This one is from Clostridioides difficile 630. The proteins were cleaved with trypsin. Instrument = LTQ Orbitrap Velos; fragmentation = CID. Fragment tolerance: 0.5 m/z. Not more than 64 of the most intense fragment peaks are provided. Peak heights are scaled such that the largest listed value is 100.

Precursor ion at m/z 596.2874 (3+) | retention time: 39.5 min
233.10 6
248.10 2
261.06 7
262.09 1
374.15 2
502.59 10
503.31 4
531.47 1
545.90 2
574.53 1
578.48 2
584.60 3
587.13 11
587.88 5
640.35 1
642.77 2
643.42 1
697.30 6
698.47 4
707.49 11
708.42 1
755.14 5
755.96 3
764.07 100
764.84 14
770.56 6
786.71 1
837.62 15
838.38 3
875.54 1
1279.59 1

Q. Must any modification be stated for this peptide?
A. No modifications to list.

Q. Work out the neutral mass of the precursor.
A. Mass (neutral) 1785.840 Da, computed as (m/z − 1.00728) × 3.

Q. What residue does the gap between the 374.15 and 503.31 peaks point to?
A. Gap 129.16: glutamate (E), residue mass 129.04.

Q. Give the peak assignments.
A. y2 +TK = 248.10 | y6 = 697.30 | y12++ = 707.49 | y13++ +L = 764.07 | y14++ +F = 837.62 | b2 +IF = 261.06 | b3 +L = 374.15 | b4 +E = 503.31 | b9++ = 545.90 | b13++ = 770.56 | a2 = 233.10

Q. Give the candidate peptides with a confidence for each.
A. IFLEKDESQGNYDTK (firm, 99%)

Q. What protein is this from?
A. serine-type D-Ala-D-Ala carboxypeptidase (dacF1, Q182I4), residues 324 to 338.

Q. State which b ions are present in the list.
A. b2, b3, b4, b9 and b13.

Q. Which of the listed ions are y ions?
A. y2, y6, y12, y13 and y14.

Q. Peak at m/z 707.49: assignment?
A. The peak at m/z 707.49 belongs to y12++, i.e. the last 12 residues (EKDESQGNYDTK), charge 2+.